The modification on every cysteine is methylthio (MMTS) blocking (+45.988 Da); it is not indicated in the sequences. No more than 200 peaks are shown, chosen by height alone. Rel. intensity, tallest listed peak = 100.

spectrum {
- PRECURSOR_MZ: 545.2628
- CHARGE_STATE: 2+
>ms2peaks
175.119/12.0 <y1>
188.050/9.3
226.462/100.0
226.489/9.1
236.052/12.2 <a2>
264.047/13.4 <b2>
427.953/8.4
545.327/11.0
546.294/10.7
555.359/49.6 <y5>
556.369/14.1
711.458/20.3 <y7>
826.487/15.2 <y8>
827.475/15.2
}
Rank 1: NCDGVPALVR
Confidence: 90%
PTMs: only the fixed ones
Calculated monoisotopic mass: 1088.5107 Da
Backbone bonds with an ion: 4 of 9
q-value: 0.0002
Organism: Homo sapiens

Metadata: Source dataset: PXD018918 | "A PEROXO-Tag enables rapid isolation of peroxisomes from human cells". Organism of origin: Homo sapiens. Recorded for this sample: strain: HEK293T; material: whole-cell lysate; extract: none (whole-cell digest); pool: Control-PEROXO and HA-PEROXO cells combined, high pH fractionated. The protein sample was treated with trypsin for digestion. The spectra were recorded on Q Exactive HF-X.